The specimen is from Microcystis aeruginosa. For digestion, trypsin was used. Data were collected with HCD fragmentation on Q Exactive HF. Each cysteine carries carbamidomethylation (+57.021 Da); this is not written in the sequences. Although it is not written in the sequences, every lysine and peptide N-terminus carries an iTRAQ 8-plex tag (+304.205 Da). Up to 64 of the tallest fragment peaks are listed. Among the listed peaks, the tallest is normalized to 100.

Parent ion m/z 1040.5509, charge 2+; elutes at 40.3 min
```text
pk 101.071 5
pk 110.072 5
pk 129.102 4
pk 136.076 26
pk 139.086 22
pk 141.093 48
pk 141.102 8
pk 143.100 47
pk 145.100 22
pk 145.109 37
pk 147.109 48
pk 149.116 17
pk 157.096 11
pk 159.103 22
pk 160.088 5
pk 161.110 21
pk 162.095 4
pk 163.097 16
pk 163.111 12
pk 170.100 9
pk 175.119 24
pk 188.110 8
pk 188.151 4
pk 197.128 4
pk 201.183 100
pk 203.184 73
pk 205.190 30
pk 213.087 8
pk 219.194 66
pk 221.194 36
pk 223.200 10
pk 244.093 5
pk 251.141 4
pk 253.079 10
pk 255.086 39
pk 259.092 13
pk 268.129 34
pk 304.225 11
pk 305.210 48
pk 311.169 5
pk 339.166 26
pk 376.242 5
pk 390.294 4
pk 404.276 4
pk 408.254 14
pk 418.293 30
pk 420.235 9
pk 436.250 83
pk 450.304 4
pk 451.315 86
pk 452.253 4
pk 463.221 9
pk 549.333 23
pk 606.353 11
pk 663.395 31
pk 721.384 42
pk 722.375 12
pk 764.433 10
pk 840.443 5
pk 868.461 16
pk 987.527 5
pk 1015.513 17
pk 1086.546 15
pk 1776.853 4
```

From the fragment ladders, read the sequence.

Precursor m/z 1040.5509, charge 2+, neutral mass 2079.087 Da.

y series, read from the C-terminus, beginning at water plus a proton (19.018):
y1 451.315: +432.297 = K(+304.21)
y3 663.395: +212.080 = a gap consistent with D + P
y4 764.433: +101.038 = T
Gap from the last y ion to MH+: 1315.66 = a gap of unknown composition

From the N-terminus, the b series, with one proton (1.007) as its origin:
b1 436.250: +435.243 = M with the terminal +304.21
b2 549.333: +113.083 = L/I
b3 606.353: +57.020 = G
b4 721.384: +115.031 = D
b5 868.461: +147.077 = F
b6 1015.513: +147.052 = F
b7 1086.546: +71.033 = A

b 1086.546 plus y 764.433 differs from the neutral mass plus two protons by 230.12 = a gap consistent with M + V

These singly charged ions give only part of the sequence: MLGDFFA{230.12}T{212.080}K. Mass does not tell L from I, so L stands for either.

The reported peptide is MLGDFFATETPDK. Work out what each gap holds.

Gap 230.12 -> TE (230.090)
Gap 212.080 -> PD (212.080)
Its calculated mass is 2079.081 Da, and the precursor gives 2079.087.

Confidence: 90%
Matched peaks: 305.210 cleaved tag, 408.254 a1, 436.250 b1, 451.315 y1, 549.333 b2, 606.353 b3, 663.395 y3, 721.384 b4, 764.433 y4, 868.461 b5, 1015.513 b6, 1086.546 b7